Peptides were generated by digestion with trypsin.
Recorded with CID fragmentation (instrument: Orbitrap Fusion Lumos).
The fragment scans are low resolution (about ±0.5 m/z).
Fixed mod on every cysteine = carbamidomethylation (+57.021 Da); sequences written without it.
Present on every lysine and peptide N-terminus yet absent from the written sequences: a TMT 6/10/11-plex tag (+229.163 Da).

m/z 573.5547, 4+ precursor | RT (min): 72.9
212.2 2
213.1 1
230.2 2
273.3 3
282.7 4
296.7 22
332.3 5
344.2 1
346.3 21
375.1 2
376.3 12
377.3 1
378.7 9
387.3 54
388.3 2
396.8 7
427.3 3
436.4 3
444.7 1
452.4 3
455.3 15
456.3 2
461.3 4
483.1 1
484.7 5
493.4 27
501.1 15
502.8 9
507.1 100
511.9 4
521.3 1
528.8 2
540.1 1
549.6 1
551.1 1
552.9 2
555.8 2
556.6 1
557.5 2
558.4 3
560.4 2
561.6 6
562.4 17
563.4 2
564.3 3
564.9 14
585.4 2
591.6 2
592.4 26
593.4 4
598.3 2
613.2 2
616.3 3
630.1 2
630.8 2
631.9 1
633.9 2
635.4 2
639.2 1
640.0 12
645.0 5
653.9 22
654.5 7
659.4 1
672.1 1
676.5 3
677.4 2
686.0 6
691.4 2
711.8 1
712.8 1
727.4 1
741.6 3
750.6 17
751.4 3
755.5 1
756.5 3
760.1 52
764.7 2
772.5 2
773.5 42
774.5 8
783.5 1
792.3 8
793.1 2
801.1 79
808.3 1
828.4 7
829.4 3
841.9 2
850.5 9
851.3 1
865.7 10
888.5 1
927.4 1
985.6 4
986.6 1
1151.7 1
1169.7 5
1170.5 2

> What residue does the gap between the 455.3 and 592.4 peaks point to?
Subtraction gives 137.1, which matches the residue mass of histidine (H) (137.1).

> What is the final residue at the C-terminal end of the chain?
K (lysine).

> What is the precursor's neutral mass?
The neutral mass is 2290.190 Da, from (m/z − 1.00728) × 4.

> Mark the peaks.
376.3 y1+ +K | 562.4 y2+ +W | 676.5 y3+ +N | 773.5 y4+ +P | 387.3 y4++ | 985.6 y6+ +PD | 493.4 y6++ | 686.0 y9++ +TFH | 750.6 y10++ +E | 801.1 y11++ +T | 850.5 y12++ +V | 455.3 b2+ +PQ | 592.4 b3+ +H | 296.7 b3++ | 691.4 b4+ +V | 346.3 b4++ | 396.8 b5++ +T | 461.3 b6++ +E | 511.9 b7++ +T | 1169.7 b8+ +F | 653.9 b9++ +H | 760.1 b11++ +PD | 507.1 b11+++ | 865.7 b13++ +PN | 756.5 y4-NH3+ | 502.8 b7-H2O++ | 427.3 a2+ | 564.3 a3+ | 377.3 y1+ iso1 | 456.3 b2+ iso1 | 563.4 y2+ iso1 | 593.4 b3+ iso1 | 677.4 y3+ iso1 | 986.6 y6+ iso1 | 1170.5 b8+ iso1

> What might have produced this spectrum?
PQHVTETFHPDPNWK - 99%

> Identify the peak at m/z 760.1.
For m/z 760.1, the assignment is b11++: the first 11 residues (PQHVTETFHPD), charge 2+.

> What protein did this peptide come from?
TNF receptor-associated factor 4 (TRAF4, Q9BUZ4), residues 401 to 415.